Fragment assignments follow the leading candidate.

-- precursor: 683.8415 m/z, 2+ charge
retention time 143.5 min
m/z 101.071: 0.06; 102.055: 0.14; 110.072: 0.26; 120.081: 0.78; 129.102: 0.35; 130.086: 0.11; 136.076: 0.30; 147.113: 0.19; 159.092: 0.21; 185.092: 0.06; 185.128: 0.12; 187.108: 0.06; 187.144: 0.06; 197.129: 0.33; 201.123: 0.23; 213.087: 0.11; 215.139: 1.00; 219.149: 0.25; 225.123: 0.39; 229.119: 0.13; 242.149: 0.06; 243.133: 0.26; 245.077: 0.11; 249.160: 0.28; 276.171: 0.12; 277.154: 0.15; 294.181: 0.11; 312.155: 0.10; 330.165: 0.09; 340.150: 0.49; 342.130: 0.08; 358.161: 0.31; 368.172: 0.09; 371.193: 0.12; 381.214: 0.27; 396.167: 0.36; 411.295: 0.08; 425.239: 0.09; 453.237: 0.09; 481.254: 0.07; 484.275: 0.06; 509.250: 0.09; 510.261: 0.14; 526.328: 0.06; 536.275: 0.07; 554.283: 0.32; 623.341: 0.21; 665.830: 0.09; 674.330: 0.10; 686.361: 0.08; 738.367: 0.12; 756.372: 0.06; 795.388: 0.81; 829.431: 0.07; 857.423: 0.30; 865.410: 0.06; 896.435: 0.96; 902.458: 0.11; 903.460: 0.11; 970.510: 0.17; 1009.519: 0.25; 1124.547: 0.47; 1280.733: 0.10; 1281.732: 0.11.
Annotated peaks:
| m/z | ion |
|---|---|
| 215.139 | a2 |
| 896.435 | y8 |
| 795.388 | y7 |
| 120.081 | imm. F |
| 340.150 | b3-H2O |
| 1124.547 | y10 |
| 225.123 | b2-H2O |
| 129.102 | y1-H2O |
| 554.283 | b5-H2O |
| 358.161 | b3 |
| 857.423 | b8 |
| 381.214 | y3 |
| 243.133 | b2 |
| 1009.519 | y9 |
| 201.123 | internal LD-CO |
| 623.341 | y5 |
| 147.113 | y1 |
| 277.154 | y2-NH3 |
| 510.261 | y4 |
| 102.055 | a1 |
| 229.119 | internal LD |
| 738.367 | y6 |
| 276.171 | y2-H2O |
| 130.086 | y1-NH3 |
| 294.181 | y2 |
| 330.165 | a3 |
| 453.237 | b4-H2O |
| 829.431 | a8 |
Ranked matches: {"ELDLTGDLESFK": 0.99}
Modified residues: none; Chemical formula: C60H95N13O23; Calculated monoisotopic mass: 1365.6664 Da; Share of listed intensity explained: 66%; Cleavages seen: 10 of 11; Taxon: Homo sapiens; Neutral mass: 1365.668 Da; Residues whose order the peaks leave open: E1-L2

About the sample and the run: The sample was sourced from Homo sapiens. Note that fragmentation was by HCD.